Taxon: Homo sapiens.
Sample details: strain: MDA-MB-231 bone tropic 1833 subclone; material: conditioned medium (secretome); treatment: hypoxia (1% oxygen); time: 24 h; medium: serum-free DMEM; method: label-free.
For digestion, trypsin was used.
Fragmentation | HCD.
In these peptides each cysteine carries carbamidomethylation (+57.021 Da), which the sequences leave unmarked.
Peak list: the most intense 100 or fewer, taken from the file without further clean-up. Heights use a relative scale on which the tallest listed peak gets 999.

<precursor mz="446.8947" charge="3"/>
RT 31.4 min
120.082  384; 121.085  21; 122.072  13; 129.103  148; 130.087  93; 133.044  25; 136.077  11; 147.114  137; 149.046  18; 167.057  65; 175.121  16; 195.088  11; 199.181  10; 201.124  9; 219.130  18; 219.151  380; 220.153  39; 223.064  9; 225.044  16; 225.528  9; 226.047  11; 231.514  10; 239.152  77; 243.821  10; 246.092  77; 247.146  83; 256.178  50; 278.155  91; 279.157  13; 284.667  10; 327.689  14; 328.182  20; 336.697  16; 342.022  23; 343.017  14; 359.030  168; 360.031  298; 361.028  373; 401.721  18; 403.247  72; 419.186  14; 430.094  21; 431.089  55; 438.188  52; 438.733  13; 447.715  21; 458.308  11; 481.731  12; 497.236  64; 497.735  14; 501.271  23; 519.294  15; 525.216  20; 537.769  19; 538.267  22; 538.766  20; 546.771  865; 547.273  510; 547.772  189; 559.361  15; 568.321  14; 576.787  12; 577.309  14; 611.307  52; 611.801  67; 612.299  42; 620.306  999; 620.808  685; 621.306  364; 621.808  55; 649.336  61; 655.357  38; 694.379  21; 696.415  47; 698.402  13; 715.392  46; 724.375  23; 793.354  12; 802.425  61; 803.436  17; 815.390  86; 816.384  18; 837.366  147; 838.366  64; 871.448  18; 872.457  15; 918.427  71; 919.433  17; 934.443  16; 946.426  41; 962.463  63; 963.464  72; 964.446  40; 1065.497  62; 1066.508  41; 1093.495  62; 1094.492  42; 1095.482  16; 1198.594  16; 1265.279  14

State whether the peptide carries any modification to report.
None.

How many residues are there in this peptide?
It has 11 residues.

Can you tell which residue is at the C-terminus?
The residue is lysine (K).

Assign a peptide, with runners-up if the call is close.
VFVRPTNSCMK, probability 99%

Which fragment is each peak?
120.082  immonium F
121.085  immonium F M+1
129.103  y_1-H2O
130.087  y_1-NH3
133.044  immonium C(cam)
147.114  y_1
219.151  a_2
220.153  a_2 M+1
247.146  b_2
256.178  int VR
278.155  y_2
279.157  y_2 M+1
403.247  int FVR
419.186  y_7++
438.188  y_3
497.236  y_8++
497.735  y_8++ M+1
525.216  y_4
537.769  y_9-H2O++
538.267  y_9-H2O++ M+1
538.766  y_9-H2O++ M+2
546.771  y_9++
547.273  y_9++ M+1
547.772  y_9++ M+2
611.307  y_10-H2O++
620.306  y_10++
620.808  y_10++ M+1
621.306  y_10++ M+2
621.808  y_10++ M+3
837.366  y_7
838.366  y_7 M+1

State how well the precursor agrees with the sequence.
The theoretical m/z is 446.8934, which gives an error of +2.9 ppm.

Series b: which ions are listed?
b2.